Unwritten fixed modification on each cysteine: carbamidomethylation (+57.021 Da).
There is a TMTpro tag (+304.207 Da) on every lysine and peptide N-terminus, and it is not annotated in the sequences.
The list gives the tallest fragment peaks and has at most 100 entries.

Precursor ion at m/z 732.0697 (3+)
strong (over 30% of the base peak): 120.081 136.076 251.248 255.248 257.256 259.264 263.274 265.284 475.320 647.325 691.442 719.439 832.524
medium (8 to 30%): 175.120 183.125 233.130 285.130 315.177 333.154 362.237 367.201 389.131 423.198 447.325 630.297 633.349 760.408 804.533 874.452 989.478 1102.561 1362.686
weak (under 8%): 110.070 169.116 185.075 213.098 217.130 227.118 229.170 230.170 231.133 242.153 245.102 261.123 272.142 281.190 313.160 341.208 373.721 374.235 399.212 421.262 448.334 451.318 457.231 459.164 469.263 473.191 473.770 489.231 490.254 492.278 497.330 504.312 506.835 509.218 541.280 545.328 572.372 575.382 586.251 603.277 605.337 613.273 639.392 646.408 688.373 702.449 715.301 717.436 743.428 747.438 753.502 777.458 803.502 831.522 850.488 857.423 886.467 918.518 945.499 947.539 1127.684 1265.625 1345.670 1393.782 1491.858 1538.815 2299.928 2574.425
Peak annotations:
- 175.120: y1
- 647.325: y5
- 760.408: y6
- 874.452: y7
- 989.478: y8
- 1102.561: y9
- 1265.625: y10
- 1362.686: y11
- 362.237: b1
- 475.320: b2
- 572.372: b3
- 719.439: b4
- 832.524: b5
- 630.297: y5-NH3
- 857.423: y7-NH3
- 447.325: a2
- 691.442: a4
- 804.533: a5
- 489.231: internal PYLD
- 603.277: internal PYLDN
- 120.081: Imm-F
- 136.076: Imm-Y
Possible sequences: {"GLPFIPYLDNLPNFNR": "99%"}
Mods: only the fixed ones | Calculated monoisotopic mass: 2193.1907 Da | Mass error: -1.6 ppm | Bond coverage: 12 of 15 | Precursor neutral mass: 2193.187 Da | Stretches of unproven order: P12-N15

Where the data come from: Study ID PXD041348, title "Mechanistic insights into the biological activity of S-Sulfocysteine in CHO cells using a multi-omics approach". Organism: Cricetulus griseus. Sample conditions: run type: fraction series; strain: CHO-K1 GS; material: cells; extract: tryptic peptides, high pH reversed-phase fraction; fraction: fraction 4. Digestion: trypsin. Instrument for these spectra: timsTOF Pro.